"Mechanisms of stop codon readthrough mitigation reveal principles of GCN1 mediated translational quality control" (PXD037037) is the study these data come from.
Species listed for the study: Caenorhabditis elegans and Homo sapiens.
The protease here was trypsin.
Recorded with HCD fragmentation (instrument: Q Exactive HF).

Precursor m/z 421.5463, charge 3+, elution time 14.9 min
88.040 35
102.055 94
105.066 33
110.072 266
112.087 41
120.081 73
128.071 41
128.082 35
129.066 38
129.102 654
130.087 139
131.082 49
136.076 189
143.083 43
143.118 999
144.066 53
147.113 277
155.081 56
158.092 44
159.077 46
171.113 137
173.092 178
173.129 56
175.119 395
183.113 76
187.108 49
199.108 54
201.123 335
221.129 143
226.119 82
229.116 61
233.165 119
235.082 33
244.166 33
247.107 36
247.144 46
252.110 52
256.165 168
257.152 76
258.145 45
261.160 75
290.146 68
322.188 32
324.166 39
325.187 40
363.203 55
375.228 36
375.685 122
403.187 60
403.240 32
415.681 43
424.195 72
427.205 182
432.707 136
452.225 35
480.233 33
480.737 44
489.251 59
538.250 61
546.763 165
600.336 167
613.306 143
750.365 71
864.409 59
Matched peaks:
- 175.119: y1+
- 290.146: y2+
- 427.205: y3+
- 613.306: y4+
- 750.365: y5+
- 375.685: y5++
- 864.409: y6+
- 432.707: y6++
- 489.251: y7++
- 546.763: y8++
- 171.113: b2+
- 158.092: y1-NH3+
- 424.195: y6-NH3++
- 480.737: y7-NH3++
- 538.250: y8-NH3++
- 143.118: a2+
- 258.145: a3+
- 201.123: int. ID-CO
- 229.116: int. ID
- 252.110: int. NH
- 324.166: int. HK[Carboxymethyl]
- 88.040: immonium D
- 110.072: immonium H
- 112.087: immonium R-NH3
Putative IDs:
1. GIDINHK[Carboxymethyl]HDR: 0.75
Precursor neutral mass: 1261.617 Da